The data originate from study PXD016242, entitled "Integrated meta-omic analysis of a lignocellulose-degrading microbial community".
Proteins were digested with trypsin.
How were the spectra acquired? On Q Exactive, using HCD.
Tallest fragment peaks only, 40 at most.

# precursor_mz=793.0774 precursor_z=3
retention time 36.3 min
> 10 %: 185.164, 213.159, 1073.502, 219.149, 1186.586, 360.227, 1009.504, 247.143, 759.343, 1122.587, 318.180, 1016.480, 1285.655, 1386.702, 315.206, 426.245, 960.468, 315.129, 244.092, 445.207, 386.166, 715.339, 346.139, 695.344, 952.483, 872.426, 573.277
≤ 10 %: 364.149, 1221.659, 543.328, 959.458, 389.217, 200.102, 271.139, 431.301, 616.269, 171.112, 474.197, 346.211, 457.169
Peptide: LVFVAAQDFTVIGGSLGEM[+15.9949]HAAK [99%]
Intensity explained: 90%
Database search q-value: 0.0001
Neutral mass: 2376.210 Da
Fragment assignments:
185.164 a2
213.159 b2
1073.502 y11
219.149 VF-28 internal
1186.586 y12
360.227 b3
1009.504 y20^2
247.143 VF internal
759.343 y7
1122.587 y12-64
318.180 FVA internal
1016.480 y10
1285.655 y13
1386.702 y14
426.245 y4
315.129 AQD internal
244.092 QD internal
386.166 AAQD internal
346.139 DFT-18 internal
695.344 y7-64
952.483 y10-64
872.426 y8
573.277 y5
364.149 DFT internal
1221.659 y13-64
959.458 y9
389.217 FVAA internal
200.102 AQ internal
271.139 AAQ internal
171.112 VA internal
346.211 VFV internal